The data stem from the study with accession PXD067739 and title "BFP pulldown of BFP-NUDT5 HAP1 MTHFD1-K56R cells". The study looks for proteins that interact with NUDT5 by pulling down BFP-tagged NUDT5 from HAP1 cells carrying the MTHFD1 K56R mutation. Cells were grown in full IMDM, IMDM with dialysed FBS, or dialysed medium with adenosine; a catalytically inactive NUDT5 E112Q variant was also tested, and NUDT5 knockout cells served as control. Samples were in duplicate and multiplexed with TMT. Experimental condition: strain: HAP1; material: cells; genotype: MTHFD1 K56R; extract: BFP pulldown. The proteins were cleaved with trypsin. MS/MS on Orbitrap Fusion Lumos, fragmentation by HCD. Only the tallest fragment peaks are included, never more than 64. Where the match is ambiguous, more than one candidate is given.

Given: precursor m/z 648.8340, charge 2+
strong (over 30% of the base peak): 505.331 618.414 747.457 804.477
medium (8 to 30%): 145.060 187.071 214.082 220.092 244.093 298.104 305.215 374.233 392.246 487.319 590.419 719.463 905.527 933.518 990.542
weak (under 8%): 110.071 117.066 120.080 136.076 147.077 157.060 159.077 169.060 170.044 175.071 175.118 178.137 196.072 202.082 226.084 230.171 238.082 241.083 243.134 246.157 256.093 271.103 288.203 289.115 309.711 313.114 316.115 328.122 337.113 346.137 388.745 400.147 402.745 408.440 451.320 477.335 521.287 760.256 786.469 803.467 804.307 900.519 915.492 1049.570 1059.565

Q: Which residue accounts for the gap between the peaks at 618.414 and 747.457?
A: The gap is 129.043, which matches glutamate (E), residue mass 129.043.

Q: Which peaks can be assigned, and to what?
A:
  117.066 int(GS-CO)
  145.060 int(GS)
  147.077 int(SS-CO)
  157.060 int(SS-H2O)
  159.077 int(EG-CO)
  169.060 int(EG-H2O)
  175.071 int(SS)
  187.071 int(EG)
  202.082 y3-H2O
  220.092 y3
  226.084 int(GEG-H2O)
  243.134 int(LE)
  244.093 int(GEG)
  289.115 y4-H2O
  298.104 int(EGE-H2O)
  305.215 cleaved tag
  316.115 int(EGE)
  346.137 y5-H2O
  392.246 b1
  477.335 a2
  487.319 b2-H2O
  505.331 b2
  590.419 a3
  618.414 b3
  719.463 a4
  747.457 b4
  786.469 b5-H2O
  804.477 b5
  905.527 a6
  933.518 b6
  990.542 b7
  1059.565 b8-H2O

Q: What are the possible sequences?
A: [TMTpro]-SLLEGEGSSGG, secure

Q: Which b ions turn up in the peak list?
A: b1, b2, b3, b4, b5, b6 and b7.

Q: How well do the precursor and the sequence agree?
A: We calculate m/z 648.8338, so the error is +0.4 ppm.

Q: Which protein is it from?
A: Keratin, type I cytoskeletal 10 (KRT10, P13645), residues 451 to 461.

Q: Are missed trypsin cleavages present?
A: None present.